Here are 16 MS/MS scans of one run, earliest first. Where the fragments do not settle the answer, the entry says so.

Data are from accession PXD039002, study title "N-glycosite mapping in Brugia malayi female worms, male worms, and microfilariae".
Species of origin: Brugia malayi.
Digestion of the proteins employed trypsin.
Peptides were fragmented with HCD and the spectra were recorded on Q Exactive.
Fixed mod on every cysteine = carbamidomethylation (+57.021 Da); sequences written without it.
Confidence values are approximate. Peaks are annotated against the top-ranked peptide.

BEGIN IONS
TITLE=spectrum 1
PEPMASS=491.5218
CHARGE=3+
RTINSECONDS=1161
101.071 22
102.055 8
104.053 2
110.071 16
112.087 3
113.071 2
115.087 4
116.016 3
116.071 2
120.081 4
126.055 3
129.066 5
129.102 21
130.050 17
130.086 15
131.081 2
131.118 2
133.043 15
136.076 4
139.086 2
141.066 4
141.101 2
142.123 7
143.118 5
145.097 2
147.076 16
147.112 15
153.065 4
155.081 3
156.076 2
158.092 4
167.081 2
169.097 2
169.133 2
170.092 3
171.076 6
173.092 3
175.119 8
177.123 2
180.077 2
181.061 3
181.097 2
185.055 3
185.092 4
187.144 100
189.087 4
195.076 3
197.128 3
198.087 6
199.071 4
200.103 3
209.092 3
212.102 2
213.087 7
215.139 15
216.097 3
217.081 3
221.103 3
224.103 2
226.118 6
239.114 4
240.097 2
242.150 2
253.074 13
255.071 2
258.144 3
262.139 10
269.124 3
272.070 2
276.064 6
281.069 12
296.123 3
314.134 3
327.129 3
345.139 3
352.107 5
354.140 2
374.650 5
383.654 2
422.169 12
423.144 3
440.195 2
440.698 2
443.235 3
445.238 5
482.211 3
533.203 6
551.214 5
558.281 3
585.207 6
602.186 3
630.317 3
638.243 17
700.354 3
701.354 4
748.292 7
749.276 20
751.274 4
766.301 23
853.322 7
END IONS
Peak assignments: none
Proposed sequence: none found

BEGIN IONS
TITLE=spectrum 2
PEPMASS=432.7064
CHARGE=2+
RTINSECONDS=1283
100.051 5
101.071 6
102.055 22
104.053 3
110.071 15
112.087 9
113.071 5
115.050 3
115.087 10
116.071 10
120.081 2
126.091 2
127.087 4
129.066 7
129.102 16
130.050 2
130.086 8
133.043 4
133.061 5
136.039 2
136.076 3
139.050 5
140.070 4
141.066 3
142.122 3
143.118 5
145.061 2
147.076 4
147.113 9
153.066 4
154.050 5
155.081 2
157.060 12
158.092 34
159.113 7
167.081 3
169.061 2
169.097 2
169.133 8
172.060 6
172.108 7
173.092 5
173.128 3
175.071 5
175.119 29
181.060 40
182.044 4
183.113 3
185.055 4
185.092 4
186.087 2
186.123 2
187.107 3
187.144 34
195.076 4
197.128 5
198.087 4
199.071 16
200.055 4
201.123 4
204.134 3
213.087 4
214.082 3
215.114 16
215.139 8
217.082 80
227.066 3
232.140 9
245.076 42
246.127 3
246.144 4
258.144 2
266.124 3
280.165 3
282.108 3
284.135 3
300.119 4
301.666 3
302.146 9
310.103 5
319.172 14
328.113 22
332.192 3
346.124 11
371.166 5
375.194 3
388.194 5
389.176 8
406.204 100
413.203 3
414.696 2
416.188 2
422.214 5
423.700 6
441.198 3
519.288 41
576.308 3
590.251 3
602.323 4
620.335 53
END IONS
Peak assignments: {"y4": 406.20, "a2": 217.08, "y6": 620.34, "b2": 245.08, "y5": 519.29, "int TI-CO": 187.14, "y1-NH3": 158.09, "y1": 175.12, "Imm-E": 102.06, "b3-H2O": 328.11, "y2-NH3": 215.11, "y3": 319.17, "int SS-H2O": 157.06, "b3": 346.12, "Imm-R-NH3": 112.09, "y3-NH3": 302.15, "y2": 232.14, "y4-NH3": 389.18, "int TI": 215.14, "precursor-H2O²⁺": 423.70, "y4-H2O": 388.19, "int TI-H2O": 197.13, "int SS": 175.07, "int SS-CO": 147.08, "int IS": 201.12, "y6-H2O": 602.32, "b2-H2O": 227.07, "y7²⁺": 375.19, "y6-H2O²⁺": 301.67, "int IS-H2O": 183.11, "int IS-CO": 173.13, "b4-H2O": 441.20, "int SG": 145.06}
Proposed sequence: DETISSGR, confident
Cleavages seen: 7 of 7; Organism: Brugia malayi; Residues the ladder does not order: none

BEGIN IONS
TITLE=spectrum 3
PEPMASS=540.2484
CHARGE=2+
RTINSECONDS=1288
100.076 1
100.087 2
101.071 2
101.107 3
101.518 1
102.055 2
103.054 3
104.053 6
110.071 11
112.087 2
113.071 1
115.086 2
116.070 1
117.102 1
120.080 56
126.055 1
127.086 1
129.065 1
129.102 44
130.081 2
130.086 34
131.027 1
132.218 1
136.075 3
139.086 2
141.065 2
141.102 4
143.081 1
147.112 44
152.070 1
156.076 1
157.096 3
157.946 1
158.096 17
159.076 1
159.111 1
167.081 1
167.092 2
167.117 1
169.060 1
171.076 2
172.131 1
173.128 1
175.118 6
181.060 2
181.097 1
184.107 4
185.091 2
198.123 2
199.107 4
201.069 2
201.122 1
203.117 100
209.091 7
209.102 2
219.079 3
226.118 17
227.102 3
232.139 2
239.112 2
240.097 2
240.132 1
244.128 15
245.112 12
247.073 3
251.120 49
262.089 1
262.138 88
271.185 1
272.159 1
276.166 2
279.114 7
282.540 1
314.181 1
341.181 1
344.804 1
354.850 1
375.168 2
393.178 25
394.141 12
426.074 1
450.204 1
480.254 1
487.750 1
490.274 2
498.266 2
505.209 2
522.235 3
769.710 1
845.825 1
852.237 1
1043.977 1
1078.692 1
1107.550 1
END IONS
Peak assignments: none
Proposed sequence: unassigned

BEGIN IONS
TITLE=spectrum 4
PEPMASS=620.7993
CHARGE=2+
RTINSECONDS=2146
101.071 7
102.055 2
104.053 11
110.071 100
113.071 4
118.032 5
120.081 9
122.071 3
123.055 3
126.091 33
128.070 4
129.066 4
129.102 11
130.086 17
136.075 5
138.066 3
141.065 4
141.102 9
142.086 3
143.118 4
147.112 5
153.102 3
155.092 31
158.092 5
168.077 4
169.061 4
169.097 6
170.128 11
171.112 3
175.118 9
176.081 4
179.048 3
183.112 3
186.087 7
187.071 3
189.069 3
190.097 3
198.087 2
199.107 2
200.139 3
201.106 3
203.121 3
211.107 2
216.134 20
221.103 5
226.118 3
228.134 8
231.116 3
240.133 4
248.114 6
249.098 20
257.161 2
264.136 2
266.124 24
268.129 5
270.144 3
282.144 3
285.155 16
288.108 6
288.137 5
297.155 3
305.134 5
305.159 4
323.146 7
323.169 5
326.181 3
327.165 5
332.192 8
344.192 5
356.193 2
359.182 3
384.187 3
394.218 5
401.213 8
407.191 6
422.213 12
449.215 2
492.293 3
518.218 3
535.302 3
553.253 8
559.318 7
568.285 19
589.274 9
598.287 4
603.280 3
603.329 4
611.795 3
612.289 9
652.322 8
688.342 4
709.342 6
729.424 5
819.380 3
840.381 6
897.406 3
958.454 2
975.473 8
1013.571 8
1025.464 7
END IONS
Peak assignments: none
Proposed sequence: unassigned

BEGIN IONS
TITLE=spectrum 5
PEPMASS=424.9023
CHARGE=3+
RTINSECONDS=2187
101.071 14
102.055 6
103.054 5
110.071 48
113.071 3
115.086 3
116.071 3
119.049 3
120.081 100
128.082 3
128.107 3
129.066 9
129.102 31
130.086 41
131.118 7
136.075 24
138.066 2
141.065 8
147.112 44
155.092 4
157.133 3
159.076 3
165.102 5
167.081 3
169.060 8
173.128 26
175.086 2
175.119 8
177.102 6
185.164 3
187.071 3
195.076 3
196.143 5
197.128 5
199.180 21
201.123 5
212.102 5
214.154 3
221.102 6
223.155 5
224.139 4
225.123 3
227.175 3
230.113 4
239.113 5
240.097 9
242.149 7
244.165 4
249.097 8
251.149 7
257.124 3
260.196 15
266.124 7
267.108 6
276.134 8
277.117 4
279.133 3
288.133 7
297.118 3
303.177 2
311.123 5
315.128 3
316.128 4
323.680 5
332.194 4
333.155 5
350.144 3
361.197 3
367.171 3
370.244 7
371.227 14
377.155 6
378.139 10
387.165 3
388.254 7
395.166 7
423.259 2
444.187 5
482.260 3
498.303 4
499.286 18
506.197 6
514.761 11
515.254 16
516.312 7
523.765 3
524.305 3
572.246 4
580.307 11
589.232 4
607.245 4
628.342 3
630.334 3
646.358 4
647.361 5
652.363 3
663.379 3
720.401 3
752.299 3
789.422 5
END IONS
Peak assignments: {"Imm-H": 110.07, "y1": 147.11, "y1-NH3": 130.09, "y1-H2O": 129.10, "Imm-Y": 136.08, "a2": 199.18, "y8-NH3²⁺": 515.25, "y2": 260.20, "Imm-Q": 101.07, "y9²⁺": 580.31, "y8-H2O²⁺": 514.76, "int QEH": 395.17, "int QEH-H2O": 377.16, "Imm-E": 102.06, "y6": 789.42, "y4": 524.31, "y8²⁺": 523.77, "y5": 652.36, "b2": 227.18, "int HQT": 367.17, "y3": 423.26}
Proposed sequence: IIQEHQTYIK, confident
Cleavages seen: 8 of 9; Residues the ladder does not order: Q3-E4

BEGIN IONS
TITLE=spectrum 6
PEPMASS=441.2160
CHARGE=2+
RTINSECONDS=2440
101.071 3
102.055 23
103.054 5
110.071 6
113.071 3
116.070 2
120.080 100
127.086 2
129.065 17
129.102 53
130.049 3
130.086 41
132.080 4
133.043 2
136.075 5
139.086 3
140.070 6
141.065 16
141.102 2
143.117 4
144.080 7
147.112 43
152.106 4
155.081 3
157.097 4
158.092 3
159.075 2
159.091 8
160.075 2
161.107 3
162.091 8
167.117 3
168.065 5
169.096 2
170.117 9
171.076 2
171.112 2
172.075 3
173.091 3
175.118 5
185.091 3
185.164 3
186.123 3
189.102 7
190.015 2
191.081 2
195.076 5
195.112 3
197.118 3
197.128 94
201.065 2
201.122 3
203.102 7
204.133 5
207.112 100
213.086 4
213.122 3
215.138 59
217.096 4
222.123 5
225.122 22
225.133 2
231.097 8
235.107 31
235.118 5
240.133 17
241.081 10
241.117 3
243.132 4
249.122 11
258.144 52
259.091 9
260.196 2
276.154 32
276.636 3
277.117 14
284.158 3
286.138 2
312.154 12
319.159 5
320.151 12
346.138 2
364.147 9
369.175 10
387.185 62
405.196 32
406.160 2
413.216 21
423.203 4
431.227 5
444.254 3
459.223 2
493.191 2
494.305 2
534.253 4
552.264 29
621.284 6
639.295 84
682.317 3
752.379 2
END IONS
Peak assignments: {"Imm-F": 120.08, "int SF-CO": 207.11, "y5": 639.30, "y3-H2O": 387.19, "a2": 215.14, "y1-H2O": 129.10, "y2-H2O": 258.14, "y1": 147.11, "y1-NH3": 130.09, "y2": 276.15, "y3": 405.20, "int SF": 235.11, "y4": 552.26, "a1": 102.06, "b2-H2O": 225.12, "int FE": 277.12, "y5²⁺": 320.15, "b3-H2O": 312.15, "int FE-CO": 249.12, "int EE-H2O": 241.08, "int SFE": 364.15, "int EE": 259.09, "int EE-CO": 231.10, "y5-H2O": 621.28, "b2": 243.13, "y4-H2O": 534.25, "int SF-H2O": 217.10, "int LS": 201.12, "y4²⁺": 276.64, "y6": 752.38, "int SFE-H2O": 346.14, "b4-H2O": 459.22, "int SFEE": 493.19, "int FEE": 406.16}
Proposed sequence: ELSFEEK, confident
Cleavages seen: 6 of 6; Residues the ladder does not order: none

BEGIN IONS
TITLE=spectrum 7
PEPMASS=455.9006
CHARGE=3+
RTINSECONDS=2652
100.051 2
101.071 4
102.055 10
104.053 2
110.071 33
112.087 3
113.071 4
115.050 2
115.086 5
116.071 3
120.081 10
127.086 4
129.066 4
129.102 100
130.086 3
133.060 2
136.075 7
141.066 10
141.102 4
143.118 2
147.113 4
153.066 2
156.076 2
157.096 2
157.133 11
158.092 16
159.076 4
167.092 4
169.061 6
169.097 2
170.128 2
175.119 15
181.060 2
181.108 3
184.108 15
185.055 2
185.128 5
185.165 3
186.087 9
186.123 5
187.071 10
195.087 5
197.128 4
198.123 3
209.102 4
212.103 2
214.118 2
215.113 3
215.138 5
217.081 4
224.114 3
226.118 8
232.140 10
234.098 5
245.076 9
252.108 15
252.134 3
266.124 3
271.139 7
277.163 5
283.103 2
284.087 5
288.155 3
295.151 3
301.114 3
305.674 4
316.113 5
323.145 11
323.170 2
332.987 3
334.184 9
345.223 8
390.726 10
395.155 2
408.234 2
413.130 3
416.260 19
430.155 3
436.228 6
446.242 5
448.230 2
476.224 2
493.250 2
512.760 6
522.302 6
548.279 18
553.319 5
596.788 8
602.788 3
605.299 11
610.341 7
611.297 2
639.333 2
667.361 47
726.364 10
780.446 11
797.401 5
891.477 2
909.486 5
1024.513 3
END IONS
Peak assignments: none
Proposed sequence: no peptide assigned

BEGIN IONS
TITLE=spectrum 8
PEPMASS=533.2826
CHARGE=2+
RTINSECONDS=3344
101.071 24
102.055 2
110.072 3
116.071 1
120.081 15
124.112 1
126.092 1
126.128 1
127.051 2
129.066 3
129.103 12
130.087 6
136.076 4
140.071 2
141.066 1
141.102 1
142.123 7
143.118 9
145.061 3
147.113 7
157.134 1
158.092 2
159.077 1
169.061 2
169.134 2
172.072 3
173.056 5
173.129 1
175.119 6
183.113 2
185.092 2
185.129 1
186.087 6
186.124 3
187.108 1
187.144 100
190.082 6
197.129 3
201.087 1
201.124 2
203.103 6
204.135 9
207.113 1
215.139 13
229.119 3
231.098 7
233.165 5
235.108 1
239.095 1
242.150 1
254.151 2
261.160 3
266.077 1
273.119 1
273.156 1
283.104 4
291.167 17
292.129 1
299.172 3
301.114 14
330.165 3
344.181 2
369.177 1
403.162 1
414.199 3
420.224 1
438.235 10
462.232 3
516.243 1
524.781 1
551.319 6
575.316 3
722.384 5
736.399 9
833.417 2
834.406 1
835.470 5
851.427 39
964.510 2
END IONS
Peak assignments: {"Imm-F": 120.08, "b2": 231.10, "a2": 203.10, "y1": 175.12, "y7": 835.47, "y6": 722.38, "y4": 462.23, "y5": 575.32, "Imm-E": 102.06, "b3": 344.18, "y8": 964.51, "y1-NH3": 158.09}
Proposed sequence: TELFISAER, probable
Cleavages seen: 6 of 8; Residues the ladder does not order: S6-E8

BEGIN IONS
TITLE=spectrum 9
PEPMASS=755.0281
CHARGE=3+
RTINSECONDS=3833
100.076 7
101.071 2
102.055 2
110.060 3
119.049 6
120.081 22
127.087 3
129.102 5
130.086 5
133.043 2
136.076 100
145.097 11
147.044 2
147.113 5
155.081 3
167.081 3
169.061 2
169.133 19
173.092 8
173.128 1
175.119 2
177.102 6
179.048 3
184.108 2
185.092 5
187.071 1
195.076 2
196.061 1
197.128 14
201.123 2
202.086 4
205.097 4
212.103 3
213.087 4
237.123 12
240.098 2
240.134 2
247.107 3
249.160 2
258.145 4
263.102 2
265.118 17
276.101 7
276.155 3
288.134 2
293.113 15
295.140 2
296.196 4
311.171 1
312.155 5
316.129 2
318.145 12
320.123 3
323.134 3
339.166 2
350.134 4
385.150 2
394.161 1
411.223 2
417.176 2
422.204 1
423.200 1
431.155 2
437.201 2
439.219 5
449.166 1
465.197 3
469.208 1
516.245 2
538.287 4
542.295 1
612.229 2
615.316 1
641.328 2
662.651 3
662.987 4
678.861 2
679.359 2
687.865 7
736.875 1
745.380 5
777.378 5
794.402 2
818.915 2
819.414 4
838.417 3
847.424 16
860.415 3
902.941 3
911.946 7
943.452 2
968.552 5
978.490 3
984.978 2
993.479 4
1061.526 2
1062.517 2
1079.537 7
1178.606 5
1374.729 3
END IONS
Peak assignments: none
Proposed sequence: unassigned

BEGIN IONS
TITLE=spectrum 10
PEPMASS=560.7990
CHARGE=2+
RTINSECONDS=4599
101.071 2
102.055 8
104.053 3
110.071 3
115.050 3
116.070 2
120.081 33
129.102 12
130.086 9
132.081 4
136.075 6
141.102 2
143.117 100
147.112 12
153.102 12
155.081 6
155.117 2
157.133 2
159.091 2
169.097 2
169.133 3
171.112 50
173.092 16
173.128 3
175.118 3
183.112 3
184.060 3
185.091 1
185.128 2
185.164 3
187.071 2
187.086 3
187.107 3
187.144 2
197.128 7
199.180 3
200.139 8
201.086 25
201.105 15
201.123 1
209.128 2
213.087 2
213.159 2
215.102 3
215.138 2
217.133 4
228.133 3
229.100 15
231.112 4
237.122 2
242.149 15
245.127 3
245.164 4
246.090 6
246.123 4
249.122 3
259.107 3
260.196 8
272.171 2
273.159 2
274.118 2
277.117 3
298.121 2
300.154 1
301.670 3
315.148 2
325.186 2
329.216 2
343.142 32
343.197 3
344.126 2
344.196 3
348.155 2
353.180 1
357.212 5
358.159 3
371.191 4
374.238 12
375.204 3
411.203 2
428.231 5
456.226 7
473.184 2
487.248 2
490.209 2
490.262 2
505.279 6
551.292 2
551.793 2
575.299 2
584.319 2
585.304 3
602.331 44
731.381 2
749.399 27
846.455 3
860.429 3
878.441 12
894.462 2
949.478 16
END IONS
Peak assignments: {"a2": 143.12, "b2": 171.11, "y5": 602.33, "Imm-F": 120.08, "int PMN": 343.14, "y6": 749.40, "int AE": 201.09, "y8": 949.48, "int AE-CO": 173.09, "int PM-CO": 201.11, "b3": 242.15, "int PM": 229.10, "b2-H2O": 153.10, "y1": 147.11, "y3": 374.24, "y7": 878.44, "y1-H2O": 129.10, "y1-NH3": 130.09, "int NL-CO": 200.14, "y2": 260.20, "Imm-E": 102.06, "int PMNL": 456.23, "y4": 505.28, "int MN": 246.09, "y3-NH3": 357.21, "b4": 371.19, "int FP-CO": 217.13, "a4": 343.20, "int NL": 228.13, "int EF-CO": 249.12, "y6²⁺": 375.20, "Imm-M": 104.05, "y7-H2O": 860.43, "y5²⁺": 301.67, "y5-NH3": 585.30, "int FP": 245.13, "int EF": 277.12, "int EF-H2O": 259.11, "int AEF": 348.16, "int FPMN": 490.21, "int LA-CO": 157.13, "int LA": 185.13, "precursor-H2O²⁺ isotope": 551.79, "precursor-H2O²⁺": 551.29, "b4-H2O": 353.18}
Proposed sequence: GLAEFPMNLK via the M+1 peak, probable
Cleavages seen: 8 of 9; Residues the ladder does not order: G1-L2

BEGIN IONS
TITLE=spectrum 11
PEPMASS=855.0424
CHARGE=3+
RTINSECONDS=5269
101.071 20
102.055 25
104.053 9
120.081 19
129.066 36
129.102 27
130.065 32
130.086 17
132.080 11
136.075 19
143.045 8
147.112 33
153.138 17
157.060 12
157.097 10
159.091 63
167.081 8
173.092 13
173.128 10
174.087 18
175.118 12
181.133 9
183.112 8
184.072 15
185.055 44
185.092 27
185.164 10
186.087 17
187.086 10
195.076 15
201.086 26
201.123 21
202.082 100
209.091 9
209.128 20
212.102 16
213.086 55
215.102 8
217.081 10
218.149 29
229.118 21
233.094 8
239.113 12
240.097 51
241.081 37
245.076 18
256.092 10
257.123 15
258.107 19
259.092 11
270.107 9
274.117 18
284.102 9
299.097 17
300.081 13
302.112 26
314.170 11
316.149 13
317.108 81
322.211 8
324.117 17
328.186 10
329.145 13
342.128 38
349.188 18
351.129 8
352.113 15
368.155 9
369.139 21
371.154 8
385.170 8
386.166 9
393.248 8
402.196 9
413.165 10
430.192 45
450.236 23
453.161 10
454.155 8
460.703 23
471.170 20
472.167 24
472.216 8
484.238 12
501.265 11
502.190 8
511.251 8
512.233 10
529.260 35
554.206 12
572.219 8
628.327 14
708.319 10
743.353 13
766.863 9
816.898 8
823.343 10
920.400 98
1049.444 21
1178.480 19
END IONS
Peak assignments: none
Proposed sequence: no reliable match

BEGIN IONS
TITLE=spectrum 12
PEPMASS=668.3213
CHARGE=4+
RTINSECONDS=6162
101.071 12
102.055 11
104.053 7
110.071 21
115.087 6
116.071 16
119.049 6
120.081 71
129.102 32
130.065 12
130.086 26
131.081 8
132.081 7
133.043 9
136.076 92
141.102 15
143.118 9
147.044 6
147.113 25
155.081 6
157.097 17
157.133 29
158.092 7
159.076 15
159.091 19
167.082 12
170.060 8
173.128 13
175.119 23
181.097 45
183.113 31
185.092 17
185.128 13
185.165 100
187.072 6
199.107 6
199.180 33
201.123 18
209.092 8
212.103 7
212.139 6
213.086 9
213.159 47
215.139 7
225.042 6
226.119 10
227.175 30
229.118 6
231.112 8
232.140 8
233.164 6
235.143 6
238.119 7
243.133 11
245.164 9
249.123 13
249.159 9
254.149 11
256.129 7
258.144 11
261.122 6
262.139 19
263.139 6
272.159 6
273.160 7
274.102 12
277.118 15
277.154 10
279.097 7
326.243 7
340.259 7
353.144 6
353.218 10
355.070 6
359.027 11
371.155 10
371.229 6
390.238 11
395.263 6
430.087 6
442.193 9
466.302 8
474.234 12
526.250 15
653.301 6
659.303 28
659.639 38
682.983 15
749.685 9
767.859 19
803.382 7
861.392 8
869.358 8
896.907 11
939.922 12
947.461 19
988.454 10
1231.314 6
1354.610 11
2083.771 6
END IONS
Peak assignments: none
Proposed sequence: unknown

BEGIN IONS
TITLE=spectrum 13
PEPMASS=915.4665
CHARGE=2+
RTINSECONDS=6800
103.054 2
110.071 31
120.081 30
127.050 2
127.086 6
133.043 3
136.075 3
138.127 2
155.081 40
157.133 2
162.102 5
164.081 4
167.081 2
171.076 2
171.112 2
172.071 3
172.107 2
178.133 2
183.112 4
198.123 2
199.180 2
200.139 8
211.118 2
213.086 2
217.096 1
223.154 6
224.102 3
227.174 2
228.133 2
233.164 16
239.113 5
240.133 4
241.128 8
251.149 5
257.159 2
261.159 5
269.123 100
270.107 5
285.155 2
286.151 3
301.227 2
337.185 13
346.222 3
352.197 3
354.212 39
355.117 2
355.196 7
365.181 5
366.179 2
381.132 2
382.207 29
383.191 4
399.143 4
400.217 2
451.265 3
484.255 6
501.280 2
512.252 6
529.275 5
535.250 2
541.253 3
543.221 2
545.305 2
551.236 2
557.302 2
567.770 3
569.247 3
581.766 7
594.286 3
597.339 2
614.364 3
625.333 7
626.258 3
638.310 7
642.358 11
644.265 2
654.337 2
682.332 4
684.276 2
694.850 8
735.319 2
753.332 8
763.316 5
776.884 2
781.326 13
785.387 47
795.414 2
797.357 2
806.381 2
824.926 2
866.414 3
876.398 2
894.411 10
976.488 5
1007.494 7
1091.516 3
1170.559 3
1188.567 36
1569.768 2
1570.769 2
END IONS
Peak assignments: none
Proposed sequence: unidentified

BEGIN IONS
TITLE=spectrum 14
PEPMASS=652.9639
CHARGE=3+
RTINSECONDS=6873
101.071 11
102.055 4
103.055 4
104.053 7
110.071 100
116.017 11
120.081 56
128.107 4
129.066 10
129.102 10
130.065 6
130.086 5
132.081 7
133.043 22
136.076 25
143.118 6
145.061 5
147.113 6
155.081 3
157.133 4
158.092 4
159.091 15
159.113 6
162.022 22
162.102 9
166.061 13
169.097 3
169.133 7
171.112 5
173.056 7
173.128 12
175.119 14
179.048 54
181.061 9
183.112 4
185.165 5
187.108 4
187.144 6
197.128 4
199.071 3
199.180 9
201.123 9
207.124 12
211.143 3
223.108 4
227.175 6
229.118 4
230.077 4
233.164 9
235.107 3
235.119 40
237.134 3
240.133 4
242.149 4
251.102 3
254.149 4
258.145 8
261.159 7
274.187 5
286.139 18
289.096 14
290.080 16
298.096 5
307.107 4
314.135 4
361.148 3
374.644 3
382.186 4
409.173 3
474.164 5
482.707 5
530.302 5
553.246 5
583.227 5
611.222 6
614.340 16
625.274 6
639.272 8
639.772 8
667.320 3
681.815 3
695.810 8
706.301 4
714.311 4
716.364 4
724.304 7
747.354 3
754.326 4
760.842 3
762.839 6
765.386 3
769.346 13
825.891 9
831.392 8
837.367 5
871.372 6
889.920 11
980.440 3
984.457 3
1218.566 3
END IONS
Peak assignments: none
Proposed sequence: not identified

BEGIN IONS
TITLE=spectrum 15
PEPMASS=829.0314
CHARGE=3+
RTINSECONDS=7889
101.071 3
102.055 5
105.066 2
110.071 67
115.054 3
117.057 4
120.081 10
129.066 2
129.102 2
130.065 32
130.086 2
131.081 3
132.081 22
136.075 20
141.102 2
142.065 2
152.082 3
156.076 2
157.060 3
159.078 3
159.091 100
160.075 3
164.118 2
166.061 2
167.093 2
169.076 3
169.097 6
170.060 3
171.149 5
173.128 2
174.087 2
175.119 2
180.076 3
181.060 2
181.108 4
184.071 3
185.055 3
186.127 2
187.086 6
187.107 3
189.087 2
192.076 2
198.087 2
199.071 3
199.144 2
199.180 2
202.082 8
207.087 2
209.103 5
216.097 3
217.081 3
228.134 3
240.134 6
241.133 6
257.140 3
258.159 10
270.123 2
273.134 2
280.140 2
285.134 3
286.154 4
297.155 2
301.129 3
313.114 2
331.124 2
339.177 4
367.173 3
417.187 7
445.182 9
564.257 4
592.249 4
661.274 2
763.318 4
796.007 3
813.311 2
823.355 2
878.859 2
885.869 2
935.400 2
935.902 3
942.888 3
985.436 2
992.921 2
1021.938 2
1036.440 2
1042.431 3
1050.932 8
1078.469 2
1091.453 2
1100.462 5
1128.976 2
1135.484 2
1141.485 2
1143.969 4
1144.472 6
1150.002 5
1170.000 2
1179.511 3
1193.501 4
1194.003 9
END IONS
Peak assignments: none
Proposed sequence: none found

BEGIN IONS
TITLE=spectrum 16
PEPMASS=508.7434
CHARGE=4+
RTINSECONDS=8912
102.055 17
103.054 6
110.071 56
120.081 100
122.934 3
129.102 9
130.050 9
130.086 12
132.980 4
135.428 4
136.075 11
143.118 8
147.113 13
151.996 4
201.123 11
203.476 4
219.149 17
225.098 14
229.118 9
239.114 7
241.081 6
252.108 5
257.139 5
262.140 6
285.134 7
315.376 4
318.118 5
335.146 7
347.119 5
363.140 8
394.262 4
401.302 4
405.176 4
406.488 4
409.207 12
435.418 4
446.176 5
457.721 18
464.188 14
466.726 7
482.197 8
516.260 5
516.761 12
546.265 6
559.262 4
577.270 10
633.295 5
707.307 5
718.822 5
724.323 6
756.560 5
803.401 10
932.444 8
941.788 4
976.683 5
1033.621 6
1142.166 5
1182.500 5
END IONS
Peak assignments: none
Proposed sequence: not identified